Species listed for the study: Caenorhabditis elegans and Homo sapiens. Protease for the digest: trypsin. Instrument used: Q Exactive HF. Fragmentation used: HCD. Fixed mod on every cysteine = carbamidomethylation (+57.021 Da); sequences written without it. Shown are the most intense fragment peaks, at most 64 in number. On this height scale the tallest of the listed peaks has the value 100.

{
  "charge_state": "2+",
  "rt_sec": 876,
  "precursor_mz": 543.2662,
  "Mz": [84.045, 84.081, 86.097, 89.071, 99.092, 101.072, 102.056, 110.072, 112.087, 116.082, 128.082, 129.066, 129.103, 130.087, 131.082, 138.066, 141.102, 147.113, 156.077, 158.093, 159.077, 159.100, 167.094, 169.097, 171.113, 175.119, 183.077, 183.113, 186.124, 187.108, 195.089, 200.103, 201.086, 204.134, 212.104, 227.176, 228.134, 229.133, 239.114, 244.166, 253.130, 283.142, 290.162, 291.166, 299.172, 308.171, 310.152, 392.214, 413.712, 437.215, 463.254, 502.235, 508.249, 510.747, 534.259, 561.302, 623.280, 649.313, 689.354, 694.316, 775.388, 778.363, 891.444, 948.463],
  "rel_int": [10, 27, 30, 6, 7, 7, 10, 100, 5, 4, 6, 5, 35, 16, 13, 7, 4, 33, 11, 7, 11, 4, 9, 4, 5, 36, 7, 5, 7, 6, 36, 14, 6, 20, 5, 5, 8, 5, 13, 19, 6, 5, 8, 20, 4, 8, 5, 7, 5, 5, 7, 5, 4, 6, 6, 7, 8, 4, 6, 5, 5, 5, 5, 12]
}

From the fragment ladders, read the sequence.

The 2+ precursor ion, m/z 543.2662, has neutral mass 1084.518 Da.

y series from the C-terminal end, starting value H2O + H+ (19.018):
y1 147.113: +128.095 = K
y2 204.134: +57.021 = G
y3 291.166: +87.032 = S
y4 392.214: +101.048 = T
y5 463.254: +71.040 = A
y7 649.313: +186.059 = possibly A + D, or E + G (order not shown)
y8 778.363: +129.050 = E
y9 891.444: +113.081 = L/I
y10 948.463: +57.019 = G
Gap from the last y ion to MH+: 137.06 = H

b-ion series, N-terminus onward, starting at 1.007 (a proton):
b2 195.089: +194.082 = possibly G + H (order not shown)
b3 308.171: +113.082 = L/I
b4 437.215: +129.044 = E
b5 508.249: +71.034 = A
b6 623.280: +115.031 = D
b7 694.316: +71.036 = A

The spectrum is assigned to HGIEADATSGK, calculated mass 1084.515 Da. Caveat: nothing in these steps tells L from I.

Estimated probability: 99%
Fragment annotation:
- 84.045: imm. E-H2O
- 84.081: imm. K-NH3
- 86.097: imm. L/I
- 102.056: imm. E
- 110.072: imm. H
- 129.103: y1-H2O
- 130.087: y1-NH3
- 147.113: y1
- 167.094: a2
- 171.113: int(GI)
- 183.077: int(EA-H2O)
- 186.124: y2-H2O
- 187.108: y2-NH3
- 195.089: b2
- 201.086: int(EA)
- 204.134: y2
- 290.162: b3-H2O
- 291.166: y3
- 308.171: b3
- 392.214: y4
- 437.215: b4
- 463.254: y5
- 508.249: b5
- 534.259: prec-H2O^2
- 623.280: b6
- 649.313: y7
- 694.316: b7
- 778.363: y8
- 891.444: y9
- 948.463: y10